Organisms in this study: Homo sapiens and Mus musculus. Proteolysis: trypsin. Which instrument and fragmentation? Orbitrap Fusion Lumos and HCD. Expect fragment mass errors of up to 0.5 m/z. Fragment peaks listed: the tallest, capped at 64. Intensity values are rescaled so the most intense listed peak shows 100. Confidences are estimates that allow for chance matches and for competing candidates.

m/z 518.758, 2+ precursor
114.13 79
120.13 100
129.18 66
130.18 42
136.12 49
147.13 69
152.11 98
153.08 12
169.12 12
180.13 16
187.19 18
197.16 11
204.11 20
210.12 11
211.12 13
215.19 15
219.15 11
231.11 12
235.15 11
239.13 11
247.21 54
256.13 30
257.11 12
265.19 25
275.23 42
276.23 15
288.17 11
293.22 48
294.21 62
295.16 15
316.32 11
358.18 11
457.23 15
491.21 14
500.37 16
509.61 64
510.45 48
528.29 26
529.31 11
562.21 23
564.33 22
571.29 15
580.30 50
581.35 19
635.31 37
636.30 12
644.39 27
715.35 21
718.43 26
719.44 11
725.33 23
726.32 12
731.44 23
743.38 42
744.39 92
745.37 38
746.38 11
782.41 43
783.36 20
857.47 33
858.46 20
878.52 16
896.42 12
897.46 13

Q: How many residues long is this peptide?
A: 8 residues long.

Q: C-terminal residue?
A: Lysine, symbol K.

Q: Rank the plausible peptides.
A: {"[Acetyl]-HLTDAYFK": 0.85, "something else": 0.15}

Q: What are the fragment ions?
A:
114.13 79 n/a
120.13 100 immonium F
129.18 66 y1-H2O
130.18 42 n/a
136.12 49 immonium Y
147.13 69 y1
152.11 98 a1
153.08 12 n/a
169.12 12 n/a
180.13 16 b1
187.19 18 n/a
197.16 11 n/a
204.11 20 n/a
210.12 11 n/a
211.12 13 n/a
215.19 15 n/a
219.15 11 n/a
231.11 12 n/a
235.15 11 n/a
239.13 11 n/a
247.21 54 n/a
256.13 30 n/a
257.11 12 n/a
265.19 25 a2
275.23 42 b2-H2O
276.23 15 n/a
288.17 11 n/a
293.22 48 b2
294.21 62 y2
295.16 15 n/a
316.32 11 n/a
358.18 11 n/a
457.23 15 y3
491.21 14 b4-H2O
500.37 16 n/a
509.61 64 prec-H2O^2
510.45 48 n/a
528.29 26 y4
529.31 11 y4 iso1
562.21 23 b5-H2O
564.33 22 n/a
571.29 15 n/a
580.30 50 b5
581.35 19 b5 iso1
635.31 37 n/a
636.30 12 n/a
644.39 27 n/a
715.35 21 a6
718.43 26 n/a
719.44 11 n/a
725.33 23 b6-H2O
726.32 12 b6-H2O iso1
731.44 23 n/a
743.38 42 b6
744.39 92 y6
745.37 38 y6 iso1
746.38 11 n/a
782.41 43 n/a
783.36 20 n/a
857.47 33 y7
858.46 20 y7 iso1
878.52 16 n/a
896.42 12 n/a
897.46 13 n/a

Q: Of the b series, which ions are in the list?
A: b1, b2, b5 and b6.

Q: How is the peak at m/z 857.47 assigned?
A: m/z 857.47: y7, the last 7 residues (LTDAYFK), charge 1+.

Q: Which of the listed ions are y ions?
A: y1, y2, y3, y4, y6 and y7.